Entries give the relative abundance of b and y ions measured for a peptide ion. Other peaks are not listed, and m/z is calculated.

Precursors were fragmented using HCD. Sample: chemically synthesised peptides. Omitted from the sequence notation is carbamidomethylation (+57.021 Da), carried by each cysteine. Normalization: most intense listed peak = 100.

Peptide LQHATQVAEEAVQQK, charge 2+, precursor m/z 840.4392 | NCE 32
147.113 10 y1
242.150 14 b2
275.171 27 y2
379.209 100 b3
403.230 31 y3
425.233 5 b8²⁺
450.246 39 b4
489.754 10 b9²⁺
502.298 28 y4
551.294 19 b5
554.275 13 b10²⁺
573.336 30 y5
589.794 8 b11²⁺
679.352 27 b6
702.378 24 y6
719.868 97 y13²⁺
778.421 45 b7
783.897 5 y14²⁺
831.421 38 y7
849.458 25 b8
902.458 55 y8
978.500 14 b9
1001.526 37 y9
1107.543 20 b10
1129.585 22 y10
1178.580 40 b11
1230.632 71 y11
1277.648 14 b12
1301.670 58 y12
1405.707 8 b13
1438.729 28 y13

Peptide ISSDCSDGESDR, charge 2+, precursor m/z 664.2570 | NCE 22
175.119 8 y1
201.123 56 b2
288.155 4 b3
290.146 5 y2
377.178 26 y3
403.182 22 b4
463.169 11 y8²⁺
506.221 6 y4
520.683 6 y9²⁺
563.242 35 y5
564.199 100 y10²⁺
607.715 75 y11²⁺
650.245 5 b6
678.269 27 y6
765.301 57 y7
925.332 42 y8
951.336 9 b9
1040.359 30 y9
1127.391 91 y10
1153.395 5 b11
1214.423 49 y11

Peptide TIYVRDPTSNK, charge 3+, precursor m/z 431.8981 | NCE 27
147.113 4 y1
215.139 9 b2
261.156 3 y2
348.188 3 y3
409.212 2 y7²⁺
458.746 8 y8²⁺
540.278 100 y9²⁺
546.288 15 y5
596.820 6 y10²⁺
817.416 1 y7

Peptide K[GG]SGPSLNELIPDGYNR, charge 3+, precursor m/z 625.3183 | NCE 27
175.119 1 y1
330.177 1 b2
361.167 31 y6²⁺
399.709 3 b7²⁺
417.709 2 y7²⁺
464.230 14 b8²⁺
509.247 13 y4
520.772 9 b9²⁺
571.283 2 b5
624.274 6 y5
625.841 1 b11²⁺
684.367 7 b6
721.326 100 y6
798.410 5 b7
834.410 10 y7
927.453 20 b8
947.495 3 y8
1040.537 24 b9
1153.621 8 b10

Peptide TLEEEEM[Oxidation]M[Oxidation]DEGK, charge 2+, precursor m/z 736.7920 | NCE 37
147.113 8 y1
204.134 40 y2
215.139 100 b2
333.177 29 y3
344.182 15 b3
371.641 1 y6²⁺
448.204 29 y4
473.224 4 b4
595.239 24 y5
742.275 13 y6
871.317 10 y7
1000.360 10 y8
1129.402 6 y9
1258.445 6 y10

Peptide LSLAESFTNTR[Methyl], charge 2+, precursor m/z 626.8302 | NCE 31
189.135 5 y1
201.123 34 b2
290.182 4 y2
314.207 14 b3
326.674 1 y5²⁺
385.245 8 b4
404.225 9 y3
434.712 1 y7²⁺
470.230 3 y8²⁺
505.273 28 y4
514.287 3 b5
526.772 3 y9²⁺
570.288 1 y10²⁺
601.319 1 b6
652.341 37 y5
739.373 97 y6
868.416 100 y7
939.453 96 y8
1052.537 23 y9
1139.569 15 y10